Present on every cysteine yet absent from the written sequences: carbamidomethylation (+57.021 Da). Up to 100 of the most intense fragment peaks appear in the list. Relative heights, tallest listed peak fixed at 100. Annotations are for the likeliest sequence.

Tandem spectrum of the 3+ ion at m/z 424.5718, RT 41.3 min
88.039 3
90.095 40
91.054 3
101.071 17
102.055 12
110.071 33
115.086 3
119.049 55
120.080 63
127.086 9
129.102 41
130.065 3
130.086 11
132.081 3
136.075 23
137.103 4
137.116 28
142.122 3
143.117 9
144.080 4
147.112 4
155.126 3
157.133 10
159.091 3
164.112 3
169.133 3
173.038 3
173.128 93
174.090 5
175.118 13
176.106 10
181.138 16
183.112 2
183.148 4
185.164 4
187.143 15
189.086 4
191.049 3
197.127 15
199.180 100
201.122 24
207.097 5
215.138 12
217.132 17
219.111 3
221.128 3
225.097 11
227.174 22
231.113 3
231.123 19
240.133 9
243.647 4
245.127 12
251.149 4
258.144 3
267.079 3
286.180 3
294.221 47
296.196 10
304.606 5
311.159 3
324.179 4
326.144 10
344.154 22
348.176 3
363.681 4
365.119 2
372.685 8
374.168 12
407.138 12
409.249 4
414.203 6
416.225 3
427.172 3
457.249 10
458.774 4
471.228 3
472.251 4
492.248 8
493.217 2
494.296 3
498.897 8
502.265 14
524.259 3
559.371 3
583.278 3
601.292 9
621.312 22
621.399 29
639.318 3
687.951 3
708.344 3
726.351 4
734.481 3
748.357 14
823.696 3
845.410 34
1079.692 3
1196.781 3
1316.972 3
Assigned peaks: 207.097 y2 +ST, 344.154 y3 +H, 472.251 y4 +K, 601.292 y5 +E, 748.357 y6 +F, 845.410 y7 +P, 227.174 b2 +LL, 102.055 y1-H2O, 189.086 y2-H2O, 326.144 y3-H2O, 583.278 y5-H2O, 414.203 y7-H2O^2+, 199.180 a2, 374.168 int(PFE), 502.265 int(PFEK), 639.318 int(PFEKH), 726.351 int(PFEKHS), 110.071 immonium H, 120.080 immonium F
Top candidate: LLTVPFEKHST [99%]
Molecular formula: C59H94N14O17
Mass error: +1.1 ppm
Backbone bonds with an ion: 7 of 10
Organism: Homo sapiens
Order taken from the database: T3-V4, S10-T11

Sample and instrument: The sample was obtained from Homo sapiens. Fragmentation mode: HCD.